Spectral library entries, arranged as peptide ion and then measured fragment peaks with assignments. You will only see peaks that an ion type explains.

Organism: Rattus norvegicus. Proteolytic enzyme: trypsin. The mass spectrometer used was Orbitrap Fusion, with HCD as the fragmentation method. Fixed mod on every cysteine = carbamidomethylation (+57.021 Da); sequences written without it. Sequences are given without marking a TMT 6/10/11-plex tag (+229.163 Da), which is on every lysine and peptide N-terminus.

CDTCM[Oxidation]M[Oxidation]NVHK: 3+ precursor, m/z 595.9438
133.04 5 C(cam) immonium
230.17 51 cleaved tag
257.17 51 y2^2
262.09 4 int. TC
306.71 7 y3^2
362.21 4 a1
363.73 4 y4^2
376.28 87 y1
390.20 10 b1
495.33 7 y2-H2O
505.23 37 b2
513.34 100 y2
578.28 5 a3
588.27 6 b3-H2O
606.28 38 b3
612.40 15 y3
726.45 11 y4
738.31 18 a4
766.31 43 b4
809.48 6 y5-CH4SO
849.34 20 b5-CH4SO
913.34 10 b5
996.38 5 b6-CH4SO
1110.42 6 b7-CH4SO
Confidence in the match: 99%